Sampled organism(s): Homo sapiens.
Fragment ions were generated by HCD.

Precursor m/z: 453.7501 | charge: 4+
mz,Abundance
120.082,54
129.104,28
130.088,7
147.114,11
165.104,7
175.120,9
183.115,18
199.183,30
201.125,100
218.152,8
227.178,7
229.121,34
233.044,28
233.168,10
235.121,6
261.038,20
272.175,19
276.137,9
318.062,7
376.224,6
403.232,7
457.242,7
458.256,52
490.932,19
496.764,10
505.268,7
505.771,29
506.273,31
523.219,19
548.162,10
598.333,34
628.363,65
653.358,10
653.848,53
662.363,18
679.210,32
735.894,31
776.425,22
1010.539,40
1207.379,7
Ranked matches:
1. LDLFQGKPHSALESAAK, very strong
Modifications: none
Neutral mass: 1810.971 Da
Order not shown by the fragments: L1-D2, G6-K7, S10-L12, S14-A15
Assignments: 120.08 is Imm-F; 129.10 is y1-H2O; 130.09 is y1-NH3; 147.11 is y1; 201.13 is a2; 218.15 is y2; 229.12 is b2; 235.12 is int PH; 276.14 is int FQ; 376.22 is y4; 457.24 is y9(2+); 490.93 is y14(3+); 496.76 is y10-H2O(2+); 505.27 is y5; 505.77 is y10(2+); 506.27 is y10(2+) 13C; 598.33 is y12(2+); 653.36 is y13-H2O(2+); 653.85 is y13-NH3(2+); 662.36 is y13(2+); 735.89 is y14(2+); 776.43 is y8; 1010.54 is y10